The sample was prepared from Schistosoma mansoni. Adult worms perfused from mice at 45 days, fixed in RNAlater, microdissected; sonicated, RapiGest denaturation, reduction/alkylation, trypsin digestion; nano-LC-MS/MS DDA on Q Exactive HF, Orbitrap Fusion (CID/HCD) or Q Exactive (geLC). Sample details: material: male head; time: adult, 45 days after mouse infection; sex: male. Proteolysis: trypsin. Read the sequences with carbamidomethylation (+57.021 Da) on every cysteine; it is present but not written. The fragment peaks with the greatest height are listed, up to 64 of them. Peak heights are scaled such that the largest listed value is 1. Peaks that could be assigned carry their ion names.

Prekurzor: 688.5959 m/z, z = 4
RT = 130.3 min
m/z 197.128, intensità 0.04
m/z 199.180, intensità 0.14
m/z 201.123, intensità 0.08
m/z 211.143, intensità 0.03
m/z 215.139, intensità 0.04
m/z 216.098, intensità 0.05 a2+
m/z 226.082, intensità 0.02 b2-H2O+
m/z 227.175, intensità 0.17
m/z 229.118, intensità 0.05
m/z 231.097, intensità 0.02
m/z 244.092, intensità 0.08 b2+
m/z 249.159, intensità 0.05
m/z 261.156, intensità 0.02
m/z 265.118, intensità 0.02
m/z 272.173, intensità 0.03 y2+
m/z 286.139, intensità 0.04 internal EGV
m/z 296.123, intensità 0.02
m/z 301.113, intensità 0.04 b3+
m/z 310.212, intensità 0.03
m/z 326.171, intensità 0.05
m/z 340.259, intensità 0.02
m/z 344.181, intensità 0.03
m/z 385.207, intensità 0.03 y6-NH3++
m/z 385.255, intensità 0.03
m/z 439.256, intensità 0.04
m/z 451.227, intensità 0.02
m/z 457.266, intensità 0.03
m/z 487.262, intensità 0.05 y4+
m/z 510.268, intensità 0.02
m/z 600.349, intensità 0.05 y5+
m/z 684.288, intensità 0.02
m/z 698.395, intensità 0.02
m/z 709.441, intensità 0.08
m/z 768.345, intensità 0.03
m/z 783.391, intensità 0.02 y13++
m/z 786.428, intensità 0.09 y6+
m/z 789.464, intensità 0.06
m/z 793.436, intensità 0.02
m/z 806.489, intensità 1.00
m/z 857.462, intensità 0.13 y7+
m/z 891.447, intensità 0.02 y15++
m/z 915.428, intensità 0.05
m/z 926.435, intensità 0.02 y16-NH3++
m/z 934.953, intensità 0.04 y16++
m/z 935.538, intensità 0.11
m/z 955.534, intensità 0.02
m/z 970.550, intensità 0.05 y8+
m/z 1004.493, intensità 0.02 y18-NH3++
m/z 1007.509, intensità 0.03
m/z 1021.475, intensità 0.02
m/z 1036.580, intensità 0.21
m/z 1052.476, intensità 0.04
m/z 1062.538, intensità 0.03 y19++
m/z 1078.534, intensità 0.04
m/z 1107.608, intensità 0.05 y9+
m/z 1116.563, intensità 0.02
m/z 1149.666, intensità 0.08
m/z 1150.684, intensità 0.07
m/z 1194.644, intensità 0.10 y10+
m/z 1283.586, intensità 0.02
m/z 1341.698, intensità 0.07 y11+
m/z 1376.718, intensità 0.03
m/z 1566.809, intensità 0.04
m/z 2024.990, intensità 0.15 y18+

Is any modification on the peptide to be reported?
None to report.

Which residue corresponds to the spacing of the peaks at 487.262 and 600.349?
The gap is 113.087, which matches leucine or isoleucine (L/I), residue mass 113.084.

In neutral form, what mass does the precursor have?
With 1.00728 as the proton mass, (m/z − 1.00728) × 4 = 2750.354 Da.

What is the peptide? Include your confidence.
NEGVEVVGVSTDSHFSHLAWINTPR
Estimated probability: 0.99
Likely interfering peptide: ILLTEPPLNPLR (2+, m/z 688.42): 227.175 [b2+]; 340.259 [b3+]; 385.255 [y3+]; 709.441 [y6+]; 806.489 [y7+]; 1036.580 [y9+]; 1149.666 [y10+]